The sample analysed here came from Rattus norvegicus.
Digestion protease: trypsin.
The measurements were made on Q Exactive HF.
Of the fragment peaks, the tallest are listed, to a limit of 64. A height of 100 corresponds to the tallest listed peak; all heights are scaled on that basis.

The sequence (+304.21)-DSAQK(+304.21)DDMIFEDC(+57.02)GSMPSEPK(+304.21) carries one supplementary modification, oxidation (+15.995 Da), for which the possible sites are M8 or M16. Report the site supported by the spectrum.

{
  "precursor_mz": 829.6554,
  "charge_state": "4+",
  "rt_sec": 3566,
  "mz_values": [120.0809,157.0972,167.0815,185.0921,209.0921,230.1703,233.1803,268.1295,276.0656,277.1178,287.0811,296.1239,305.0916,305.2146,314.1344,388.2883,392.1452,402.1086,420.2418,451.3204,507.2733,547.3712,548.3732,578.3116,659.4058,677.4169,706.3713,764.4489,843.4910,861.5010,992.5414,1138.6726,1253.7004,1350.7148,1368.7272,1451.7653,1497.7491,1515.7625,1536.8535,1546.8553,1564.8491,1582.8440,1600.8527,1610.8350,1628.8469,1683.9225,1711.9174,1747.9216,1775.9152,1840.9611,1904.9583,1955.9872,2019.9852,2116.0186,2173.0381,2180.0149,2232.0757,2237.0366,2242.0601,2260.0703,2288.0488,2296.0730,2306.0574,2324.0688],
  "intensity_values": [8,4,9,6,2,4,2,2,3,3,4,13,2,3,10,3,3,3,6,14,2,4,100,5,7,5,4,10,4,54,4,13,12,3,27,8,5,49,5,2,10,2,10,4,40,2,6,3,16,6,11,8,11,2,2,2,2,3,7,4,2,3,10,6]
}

Modification at M8 explains b_8 at 1515.7625, b_9 at 1628.8469 and b_10 at 1775.9152; modification at M16 does not. It is on M8, making the peptide (+304.21)-DSAQK(+304.21)DDM(+15.99)IFEDC(+57.02)GSMPSEPK(+304.21).

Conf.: 0.99
Annotation: immonium F = 120.0809; internal-PS-CO = 157.0972; internal-PS-H2O = 167.0815; internal-PS = 185.0921; internal-DC(+57.02) = 276.0656; internal-FE = 277.1178; internal-C(+57.02)GS-H2O = 287.0811; internal-PSE-H2O = 296.1239; internal-C(+57.02)GS = 305.0916; intact tag = 305.2146; internal-PSE = 314.1344; internal-FED = 392.1452; b_1 = 420.2418; y_1 = 451.3204; b_2 = 507.2733; y_2 = 548.3732; b_3 = 578.3116; y_3-H2O = 659.4058; y_3 = 677.4169; b_4 = 706.3713; y_4 = 764.4489; y_5-H2O = 843.4910; y_5 = 861.5010; y_6 = 992.5414; b_5 = 1138.6726; b_6 = 1253.7004; b_7-H2O = 1350.7148; b_7 = 1368.7272; b_8-CH4SO = 1451.7653; b_8-H2O = 1497.7491; b_8 = 1515.7625; b_9-CH4SO = 1564.8491; a_9 = 1600.8527; b_9-H2O = 1610.8350; b_9 = 1628.8469; b_10-CH4SO = 1711.9174; a_10 = 1747.9216; b_10 = 1775.9152; b_11-CH4SO = 1840.9611; b_11 = 1904.9583; b_12-CH4SO = 1955.9872; b_12 = 2019.9852; b_13-CH4SO = 2116.0186; b_14-CH4SO = 2173.0381; b_13 = 2180.0149; b_14 = 2237.0366; b_15-CH4SO = 2260.0703; a_15 = 2296.0730; b_15-H2O = 2306.0574; b_15 = 2324.0688